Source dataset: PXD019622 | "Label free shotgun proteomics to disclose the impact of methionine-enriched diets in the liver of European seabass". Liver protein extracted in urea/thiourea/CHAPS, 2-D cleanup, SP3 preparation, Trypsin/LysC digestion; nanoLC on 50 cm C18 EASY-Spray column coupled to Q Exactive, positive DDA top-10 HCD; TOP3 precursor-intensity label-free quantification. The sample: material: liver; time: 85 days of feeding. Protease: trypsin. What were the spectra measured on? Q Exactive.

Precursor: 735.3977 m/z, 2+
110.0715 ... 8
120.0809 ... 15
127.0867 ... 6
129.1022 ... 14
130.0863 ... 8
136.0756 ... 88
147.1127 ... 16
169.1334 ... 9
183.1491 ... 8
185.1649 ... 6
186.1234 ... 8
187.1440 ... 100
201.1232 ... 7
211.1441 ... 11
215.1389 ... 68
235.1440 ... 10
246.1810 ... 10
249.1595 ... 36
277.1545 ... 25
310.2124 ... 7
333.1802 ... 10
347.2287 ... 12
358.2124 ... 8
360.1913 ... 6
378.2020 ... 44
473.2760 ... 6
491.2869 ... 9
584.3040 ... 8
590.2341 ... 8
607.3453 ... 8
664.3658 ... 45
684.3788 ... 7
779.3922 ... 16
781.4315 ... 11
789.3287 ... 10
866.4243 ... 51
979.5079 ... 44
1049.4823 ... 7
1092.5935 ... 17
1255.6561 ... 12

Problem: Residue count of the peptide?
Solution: The peptide has 13 residues.

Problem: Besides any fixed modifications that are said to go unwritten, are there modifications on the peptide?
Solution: No modification to report.

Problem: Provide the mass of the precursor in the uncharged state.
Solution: Take the m/z, subtract 1.00728, multiply what remains by 2, and you get 1468.781 Da.

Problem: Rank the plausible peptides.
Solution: TLYLLSDGPYTVK - 0.99

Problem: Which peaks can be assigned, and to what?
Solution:
- a2, 187.1440
- imm Y, 136.0756
- b2, 215.1389
- y8, 866.4243
- y6, 664.3658
- y9, 979.5079
- b3, 378.2020
- int. LY-CO, 249.1595
- int. LY, 277.1545
- y10, 1092.5935
- y1, 147.1127
- y7, 779.3922
- y1-H2O, 129.1022
- y3, 347.2287
- y11, 1255.6561
- y2, 246.1810
- b4, 491.2869
- y1-NH3, 130.0863
- y5, 607.3453
- int. LS, 201.1232
- b3-H2O, 360.1913
- b4-H2O, 473.2760

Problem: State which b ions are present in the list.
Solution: b2, b3 and b4.

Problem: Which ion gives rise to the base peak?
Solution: Assignment for m/z 187.1440: a2, i.e. the first 2 residues (TL), charge 1+, minus CO.

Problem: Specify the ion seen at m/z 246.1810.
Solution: The peak at m/z 246.1810 is the ion y2, which here means the last 2 residues (VK), charge 1+.

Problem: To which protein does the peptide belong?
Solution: NAD(P)(+)--arginine ADP-ribosyltransferase (A0A8C4E7F5), residues 149 to 161.